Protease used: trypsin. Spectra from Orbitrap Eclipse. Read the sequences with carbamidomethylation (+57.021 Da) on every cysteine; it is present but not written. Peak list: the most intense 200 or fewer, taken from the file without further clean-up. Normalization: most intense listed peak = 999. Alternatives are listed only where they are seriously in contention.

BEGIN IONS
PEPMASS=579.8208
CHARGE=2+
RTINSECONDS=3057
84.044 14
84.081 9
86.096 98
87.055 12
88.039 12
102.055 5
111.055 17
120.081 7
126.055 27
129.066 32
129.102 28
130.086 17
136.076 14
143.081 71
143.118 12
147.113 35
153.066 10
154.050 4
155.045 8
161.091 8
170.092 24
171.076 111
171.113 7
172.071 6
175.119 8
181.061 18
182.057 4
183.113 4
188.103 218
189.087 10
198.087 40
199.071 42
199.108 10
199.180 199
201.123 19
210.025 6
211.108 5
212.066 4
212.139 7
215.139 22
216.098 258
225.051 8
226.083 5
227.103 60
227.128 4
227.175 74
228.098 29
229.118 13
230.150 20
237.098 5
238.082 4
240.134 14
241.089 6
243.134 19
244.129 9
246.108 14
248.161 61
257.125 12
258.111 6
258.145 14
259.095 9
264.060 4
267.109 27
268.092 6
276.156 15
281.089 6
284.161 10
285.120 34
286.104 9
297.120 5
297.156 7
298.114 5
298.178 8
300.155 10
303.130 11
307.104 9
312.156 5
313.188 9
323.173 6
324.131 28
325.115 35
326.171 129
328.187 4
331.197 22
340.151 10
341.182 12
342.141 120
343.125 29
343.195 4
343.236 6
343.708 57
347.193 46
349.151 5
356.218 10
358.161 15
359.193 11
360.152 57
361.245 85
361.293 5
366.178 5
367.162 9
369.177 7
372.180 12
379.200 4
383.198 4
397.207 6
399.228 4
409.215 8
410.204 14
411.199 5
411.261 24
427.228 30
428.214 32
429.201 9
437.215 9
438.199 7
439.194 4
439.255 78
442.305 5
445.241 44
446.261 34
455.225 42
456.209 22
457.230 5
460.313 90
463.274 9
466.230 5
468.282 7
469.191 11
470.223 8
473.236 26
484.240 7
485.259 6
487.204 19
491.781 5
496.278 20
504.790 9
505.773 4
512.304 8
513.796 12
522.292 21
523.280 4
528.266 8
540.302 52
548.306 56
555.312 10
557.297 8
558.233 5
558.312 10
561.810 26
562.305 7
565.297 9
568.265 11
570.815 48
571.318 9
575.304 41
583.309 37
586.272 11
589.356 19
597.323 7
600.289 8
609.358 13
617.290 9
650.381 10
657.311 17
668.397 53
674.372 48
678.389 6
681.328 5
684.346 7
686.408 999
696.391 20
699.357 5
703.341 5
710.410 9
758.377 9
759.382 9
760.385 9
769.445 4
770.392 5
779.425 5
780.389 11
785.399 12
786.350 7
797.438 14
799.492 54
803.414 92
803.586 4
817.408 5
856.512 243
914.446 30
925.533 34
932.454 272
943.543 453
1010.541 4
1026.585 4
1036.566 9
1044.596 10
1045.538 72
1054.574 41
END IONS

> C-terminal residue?
Lysine (K)

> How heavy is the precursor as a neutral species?
With 1.00728 as the proton mass, (m/z − 1.00728) × 2 = 1157.627 Da.

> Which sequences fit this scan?
NTSGIPEVLTK
Confidence: 0.99
Alternatives: none in contention

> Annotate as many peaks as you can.
imm E-H2O 84.044
imm K-NH3 84.081
imm L/I 86.096
a1 87.055
imm E 102.055
y1-H2O 129.102
y1-NH3 130.086
internal GI-CO 143.118
y1 147.113
internal TS-CO 161.091
internal TS-H2O 171.076
internal GI 171.113
a2 188.103
internal TS 189.087
b2-H2O 198.087
b2-NH3 199.071
internal PE-CO 199.108
internal EV-CO 201.123
internal EV-H2O 211.108
internal LT 215.139
b2 216.098
internal PE 227.103
internal TSG-H2O 228.098
internal EV 229.118
y2-H2O 230.150
internal SGI-H2O 240.134
internal TSG 246.108
y2 248.161
internal SGI 258.145
b3-H2O 285.120
b3-NH3 286.104
b3 303.130
internal PEV 326.171
b4-H2O 342.141
b4-NH3 343.125
y3-H2O 343.236
y6++ 343.708
internal TSGI 359.193
b4 360.152
y3 361.245
internal GIPE 397.207
internal IPEV 439.255
y4-H2O 442.305
a5 445.241
b5-H2O 455.225
b5-NH3 456.209
y4 460.313
y9-H2O++ 463.274
b5 473.236
y10-H2O++ 513.796
internal PEVLT 540.302
precursor-H2O++ 570.815
precursor-H2O++ 13C 571.318
y5 589.356
y6-H2O 668.397
y6 686.408
b8-H2O 780.389
y7 799.492
y8 856.512
y9-H2O 925.533
y9 943.543
y10-H2O 1026.585
y10 1044.596
Likely co-fragmented peptide: ILEEVEVAEK, 2+, precursor 579.82. Ions: b2 227.175, y2 276.156, y3 347.193, b3 356.218, y4 446.261, b4 485.259, y5 575.304, y6 674.372, y7 803.414, y8 932.454, y9 1045.538